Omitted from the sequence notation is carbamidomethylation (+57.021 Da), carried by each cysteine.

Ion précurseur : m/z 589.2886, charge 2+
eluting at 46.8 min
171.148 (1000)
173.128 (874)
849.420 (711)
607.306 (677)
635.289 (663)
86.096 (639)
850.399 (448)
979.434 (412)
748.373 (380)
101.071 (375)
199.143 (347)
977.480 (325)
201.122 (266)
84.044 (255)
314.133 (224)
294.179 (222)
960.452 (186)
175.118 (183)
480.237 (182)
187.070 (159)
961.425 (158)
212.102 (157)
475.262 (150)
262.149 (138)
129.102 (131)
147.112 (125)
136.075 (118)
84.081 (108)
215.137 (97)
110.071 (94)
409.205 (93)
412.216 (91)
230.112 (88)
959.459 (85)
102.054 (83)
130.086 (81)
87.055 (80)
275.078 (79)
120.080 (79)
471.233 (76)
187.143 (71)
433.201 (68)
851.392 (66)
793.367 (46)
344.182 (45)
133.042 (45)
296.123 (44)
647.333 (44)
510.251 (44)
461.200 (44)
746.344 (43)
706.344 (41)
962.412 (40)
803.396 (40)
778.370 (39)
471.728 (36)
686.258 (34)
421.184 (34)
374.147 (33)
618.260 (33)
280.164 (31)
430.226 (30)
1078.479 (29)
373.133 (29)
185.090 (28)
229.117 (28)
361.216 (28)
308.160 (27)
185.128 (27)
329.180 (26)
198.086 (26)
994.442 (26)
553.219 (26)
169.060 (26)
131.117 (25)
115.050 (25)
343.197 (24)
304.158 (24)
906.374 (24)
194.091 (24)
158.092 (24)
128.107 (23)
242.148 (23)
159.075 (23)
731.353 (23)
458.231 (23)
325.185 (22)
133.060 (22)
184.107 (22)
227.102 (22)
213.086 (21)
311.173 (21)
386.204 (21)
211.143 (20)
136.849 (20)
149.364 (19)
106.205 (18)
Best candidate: VVEGGEPTDFK 99%
Modifications: none
Formula: C52H80N12O19
Explained intensity: 34%
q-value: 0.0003
Fragment matches: 147.112 (y_1), 294.179 (y_2), 409.205 (y_3), 510.251 (y_4), 607.306 (y_5), 304.158 (y_5++), 793.367 (y_7), 979.434 (y_9), 199.143 (b_2), 129.102 (y_1-H2O), 130.086 (y_1-NH3), 961.425 (y_9-H2O), 962.412 (y_9-NH3), 171.148 (a_2), 296.123 (int(PTD-H2O)), 314.133 (int(PTD)), 373.133 (int(EGGE)), 461.200 (int(PTDF)), 84.044 (imm(E-H2O)), 84.081 (imm(K-NH3)), 102.054 (imm(E)), 120.080 (imm(F))
Probable second peptide in the scan: SLQTICNVSR, charge 2, m/z 589.30; its peaks: 175.118 (y_1), 201.122 (b_2), 262.149 (y_2), 329.180 (b_3), 361.216 (y_3), 430.226 (b_4), 475.262 (y_4), 635.289 (y_5), 748.373 (y_6), 849.420 (y_7), 977.480 (y_8)

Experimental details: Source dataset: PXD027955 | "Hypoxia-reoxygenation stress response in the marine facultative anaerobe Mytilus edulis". Taxon: Mytilus edulis. Digest: trypsin. For these measurements the instrument was Q Exactive.